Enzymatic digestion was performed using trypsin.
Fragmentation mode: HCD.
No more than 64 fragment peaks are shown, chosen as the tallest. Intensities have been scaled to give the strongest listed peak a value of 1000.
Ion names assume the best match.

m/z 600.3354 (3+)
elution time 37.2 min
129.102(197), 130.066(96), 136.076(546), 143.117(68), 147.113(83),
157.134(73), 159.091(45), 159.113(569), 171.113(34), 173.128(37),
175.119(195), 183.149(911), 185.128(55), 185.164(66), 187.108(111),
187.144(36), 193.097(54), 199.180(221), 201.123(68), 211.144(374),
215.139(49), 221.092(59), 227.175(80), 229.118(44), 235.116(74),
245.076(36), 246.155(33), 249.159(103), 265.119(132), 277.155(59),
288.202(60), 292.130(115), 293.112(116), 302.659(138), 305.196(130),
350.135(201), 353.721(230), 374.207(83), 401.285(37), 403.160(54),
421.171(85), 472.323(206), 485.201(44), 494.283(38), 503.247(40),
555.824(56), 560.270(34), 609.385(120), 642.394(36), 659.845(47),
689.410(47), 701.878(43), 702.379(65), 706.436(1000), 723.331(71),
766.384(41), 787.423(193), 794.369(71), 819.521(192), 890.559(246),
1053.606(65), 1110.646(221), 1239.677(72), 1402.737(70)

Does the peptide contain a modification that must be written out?
No, nothing to report.

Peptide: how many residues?
16 residues.

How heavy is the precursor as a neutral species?
With 1.00728 as the proton mass, (m/z − 1.00728) × 3 = 1797.984 Da.

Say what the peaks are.
175.12 y1 | 288.20 y2 | 401.29 y3 | 472.32 y4 | 609.39 y5 | 305.20 y5++ | 706.44 y6 | 353.72 y6++ | 819.52 y7 | 890.56 y8 | 1053.61 y9 | 1110.65 y10 | 555.82 y10++ | 1239.68 y11 | 1402.74 y12 | 701.88 y12++ | 187.11 b2 | 689.41 y6-NH3 | 159.11 a2 | 157.13 int. AL-CO | 183.15 int. PI-CO | 185.13 int. AL | 193.10 int. GY-CO | 199.18 int. IL-CO | 211.14 int. PI | 221.09 int. GY | 227.18 int. IL | 249.16 int. IY-CO | 265.12 int. YE-CO | 277.16 int. IY | 292.13 int. GYA | 293.11 int. YE | 350.14 int. YEG | 374.21 int. PIY | 421.17 int. EGYA | 503.25 int. PIYE | 560.27 int. PIYEG | 723.33 int. PIYEGY | 136.08 imm. Y | 702.38 y12++ M+1

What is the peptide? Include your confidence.
* SVPIYEGYALPHAILR (99%)

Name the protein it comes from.
Actin (EmuJ_000701700, A0A068YB19), residues 163 to 178 (other genes whose proteins hold it: 1).

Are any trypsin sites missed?
It has none.